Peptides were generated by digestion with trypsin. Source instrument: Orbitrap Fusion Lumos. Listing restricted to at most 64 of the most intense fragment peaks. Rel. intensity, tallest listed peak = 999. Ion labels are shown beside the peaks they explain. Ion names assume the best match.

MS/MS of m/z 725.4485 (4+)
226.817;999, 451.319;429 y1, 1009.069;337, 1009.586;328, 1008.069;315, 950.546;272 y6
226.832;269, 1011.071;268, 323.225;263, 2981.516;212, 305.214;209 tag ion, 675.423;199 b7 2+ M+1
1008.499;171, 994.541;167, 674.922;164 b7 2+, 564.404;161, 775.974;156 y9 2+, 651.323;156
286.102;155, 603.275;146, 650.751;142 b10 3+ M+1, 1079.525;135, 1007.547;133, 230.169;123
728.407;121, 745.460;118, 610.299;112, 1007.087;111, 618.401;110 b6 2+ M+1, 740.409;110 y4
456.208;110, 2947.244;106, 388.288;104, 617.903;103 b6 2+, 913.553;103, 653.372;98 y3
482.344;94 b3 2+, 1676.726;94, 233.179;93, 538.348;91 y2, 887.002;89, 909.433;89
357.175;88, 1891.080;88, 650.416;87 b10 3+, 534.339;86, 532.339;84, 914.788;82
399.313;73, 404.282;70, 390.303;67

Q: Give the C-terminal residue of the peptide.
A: It is lysine (K).

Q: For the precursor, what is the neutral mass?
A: First m/z − 1.00728, then × 4: 2897.765 Da.

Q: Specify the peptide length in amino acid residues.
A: It contains 16 residues.

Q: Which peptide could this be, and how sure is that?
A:
1. (+304.21)-K(+304.21)LIAAENPAK(+304.21)PLSDSK(+304.21) (99%)

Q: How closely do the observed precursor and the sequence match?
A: The deviation from the calculated m/z of 725.4497 is -1.6 ppm.

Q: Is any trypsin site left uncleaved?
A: Missed cleavage count: 1; located after K1.

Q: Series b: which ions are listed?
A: b3, b6, b7 and b10.